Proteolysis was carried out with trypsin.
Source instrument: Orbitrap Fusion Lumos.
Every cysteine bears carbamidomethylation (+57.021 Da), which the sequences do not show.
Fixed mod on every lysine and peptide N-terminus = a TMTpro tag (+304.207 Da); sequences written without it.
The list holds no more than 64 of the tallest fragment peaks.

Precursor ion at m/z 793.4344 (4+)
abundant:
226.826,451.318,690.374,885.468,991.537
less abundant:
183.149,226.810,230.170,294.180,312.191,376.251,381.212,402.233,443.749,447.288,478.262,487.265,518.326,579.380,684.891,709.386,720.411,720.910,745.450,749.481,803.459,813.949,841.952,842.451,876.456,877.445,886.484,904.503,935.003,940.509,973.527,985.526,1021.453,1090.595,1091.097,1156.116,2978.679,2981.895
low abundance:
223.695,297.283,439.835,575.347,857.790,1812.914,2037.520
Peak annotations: 451.318 y1+ +K, 579.380 y2+ +Q, 749.481 y4+ +GI, 886.484 y5+ +D[Cation:Na], 443.749 y5++, 684.891 y10++, 720.411 y11++ +A, 841.952 y14++ +GAD, 885.468 y15++ +S, 935.003 y16++ +V, 985.526 y17++ +T, 1090.595 y19++ +PI, 376.251 b1+ +A, 447.288 b2+ +A, 518.326 b3+ +A, 575.347 b4+ +G, 690.374 b5+ +D, 803.459 b6+ +L, 904.503 b7+ +T, 991.537 b8+ +S, 940.509 y6-NH3+, 876.456 y15-H2O++, 973.527 b8-H2O+, 294.180 PIT-H2O internal, 312.191 PIT internal, 720.910 y11++ M+1, 842.451 y14++ M+1, 1091.097 y19++ M+1
Possible identities: {"AAAGDLTSPITVSGADAIGQLADGIQK with a sodium ion in place of a proton (+21.982 Da) (unlocalised)": 0.90}